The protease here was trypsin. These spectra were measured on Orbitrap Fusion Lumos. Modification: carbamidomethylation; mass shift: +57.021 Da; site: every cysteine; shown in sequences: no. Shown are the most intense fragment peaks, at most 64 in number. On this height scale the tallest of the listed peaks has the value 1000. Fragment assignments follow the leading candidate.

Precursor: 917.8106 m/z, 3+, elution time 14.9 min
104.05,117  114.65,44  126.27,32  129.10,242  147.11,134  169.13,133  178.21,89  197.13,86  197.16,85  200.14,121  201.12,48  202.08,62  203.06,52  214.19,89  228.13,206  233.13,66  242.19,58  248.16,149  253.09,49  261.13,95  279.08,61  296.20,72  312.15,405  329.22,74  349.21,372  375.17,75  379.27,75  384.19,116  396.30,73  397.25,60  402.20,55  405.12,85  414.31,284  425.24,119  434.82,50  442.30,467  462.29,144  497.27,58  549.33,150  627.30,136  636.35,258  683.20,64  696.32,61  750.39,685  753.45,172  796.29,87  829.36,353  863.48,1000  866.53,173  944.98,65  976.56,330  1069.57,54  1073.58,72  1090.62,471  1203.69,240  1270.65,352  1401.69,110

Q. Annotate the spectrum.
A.
- 147.11: y1 +K
- 248.16: y2 +T
- 349.21: y3 +T
- 462.29: y4 +I
- 549.33: y5 +S
- 636.35: y6 +S
- 750.39: y7 +N
- 863.48: y8 +I
- 976.56: y9 +I
- 1090.62: y10 +N
- 1203.69: y11 +L
- 242.19: b2 +KI
- 329.22: b3 +S
- 442.30: b4 +I
- 753.45: b7 +PVD
- 866.53: b8 +I
- 1270.65: b12
- 1401.69: b13 +M
- 944.98: b17^2+
- 129.10: y1-18
- 1073.58: y10-17
- 627.30: b12-17^2+
- 214.19: a2
- 414.31: a4
- 169.13: int. PV-28
- 197.13: int. PV
- 200.14: int. LN-28
- 201.12: int. IS
- 202.08: int. NS
- 203.06: int. SD
- 228.13: int. LN
- 233.13: int. M(ox)L-28
- 261.13: int. M(ox)L
- 279.08: int. MM(ox)
- 312.15: int. PVD
- 375.17: int. M(ox)LN
- 397.25: int. SIPV
- 402.20: int. INSS
- 405.12: int. SDSD
- 425.24: int. IPVD
- 104.05: imm. M

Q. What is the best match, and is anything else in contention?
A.
1. KISIPVDISDSDMM(ox)LNIINSSITTK - highly likely
2. KISIPVDISDSDM(ox)MLNIINSSITTK - less likely
The peaks do not settle the modification site.

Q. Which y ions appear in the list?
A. y1, y2, y3, y4, y5, y6, y7, y8, y9, y10 and y11.

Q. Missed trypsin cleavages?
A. 1 missed, following K1.

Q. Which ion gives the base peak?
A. The peak at m/z 863.48 is the ion y8, which here means the last 8 residues (INSSITTK), charge 1+.

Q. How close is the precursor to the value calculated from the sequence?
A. The calculated m/z is 917.8100, so the error is +0.6 ppm.